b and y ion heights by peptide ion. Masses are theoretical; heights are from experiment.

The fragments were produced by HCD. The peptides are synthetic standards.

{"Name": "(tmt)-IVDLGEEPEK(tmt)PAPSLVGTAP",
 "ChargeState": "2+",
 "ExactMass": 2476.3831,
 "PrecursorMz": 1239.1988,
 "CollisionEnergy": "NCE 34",
 "ms2": [[116.071, 6, "y1"], [187.108, 5, "y2"], [343.254, 47, "b1"], [442.323, 32, "b2"], [444.245, 2, "y5"], [557.350, 100, "b3"], [670.434, 27, "b4"], [727.455, 11, "b5"], [741.414, 8, "y8"], [784.950, 48, "b10^2+"], [833.477, 7, "b11^2+"], [856.498, 25, "b6"], [868.995, 52, "b12^2+"], [909.504, 9, "y10"], [917.522, 2, "b13^2+"], [961.038, 29, "b14^2+"], [985.540, 46, "b7"], [1017.580, 50, "b15^2+"], [1067.114, 67, "b16^2+"], [1082.593, 1, "b8"], [1095.625, 26, "b17^2+"], [1146.149, 44, "b18^2+"], [1181.667, 51, "b19^2+"], [1211.636, 10, "b9"], [1266.762, 6, "y11"], [1492.857, 8, "y13"], [1568.894, 11, "b10"], [1736.984, 4, "b12"]]}

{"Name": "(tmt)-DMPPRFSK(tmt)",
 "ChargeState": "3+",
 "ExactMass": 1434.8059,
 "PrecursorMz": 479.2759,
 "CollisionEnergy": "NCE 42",
 "ms2": [[345.197, 100, "b1"], [376.276, 34, "y1"], [413.726, 11, "b5^2+"], [432.269, 5, "y5^2+"], [463.308, 41, "y2"], [476.238, 89, "b2"], [480.795, 19, "y6^2+"], [530.776, 3, "b7^2+"], [546.315, 53, "y7^2+"], [573.290, 9, "b3"], [610.376, 29, "y3"], [863.530, 1, "y5"]]}

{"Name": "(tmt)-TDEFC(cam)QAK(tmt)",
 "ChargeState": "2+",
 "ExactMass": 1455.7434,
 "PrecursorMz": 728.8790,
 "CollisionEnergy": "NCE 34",
 "ms2": [[331.218, 29, "b1"], [376.276, 69, "y1"], [446.245, 100, "b2"], [447.313, 41, "y2"], [575.287, 51, "b3"], [575.371, 23, "y3"], [722.356, 34, "b4"], [735.402, 41, "y4"], [882.471, 26, "y5"], [1010.445, 25, "b6"], [1011.513, 46, "y6"], [1081.482, 19, "b7"], [1126.540, 23, "y7"]]}

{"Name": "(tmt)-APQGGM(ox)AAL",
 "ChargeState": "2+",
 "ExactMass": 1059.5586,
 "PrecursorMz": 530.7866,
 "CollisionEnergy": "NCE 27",
 "ms2": [[132.102, 12, "y1"], [203.139, 35, "y2"], [274.176, 12, "y3"], [301.207, 12, "b1"], [421.212, 6, "y4"], [526.319, 29, "b3"], [583.340, 12, "b4"], [640.362, 100, "b5"], [787.397, 53, "b6"], [858.434, 47, "b7"], [929.471, 18, "b8"]]}

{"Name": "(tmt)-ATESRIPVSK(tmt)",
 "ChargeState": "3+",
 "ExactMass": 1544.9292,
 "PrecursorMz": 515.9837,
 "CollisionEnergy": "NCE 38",
 "ms2": [[301.207, 12, "b1"], [330.218, 22, "y4^2+"], [376.276, 65, "y1"], [387.719, 73, "b5^2+"], [402.255, 12, "b2"], [444.261, 12, "b6^2+"], [463.308, 60, "y2"], [508.327, 88, "y7^2+"], [531.298, 57, "b3"], [542.322, 5, "b8^2+"], [562.376, 19, "y3"], [572.848, 6, "y8^2+"], [585.838, 6, "b9^2+"], [618.330, 10, "b4"], [623.372, 18, "y9^2+"], [659.429, 100, "y4"], [772.513, 14, "y5"]]}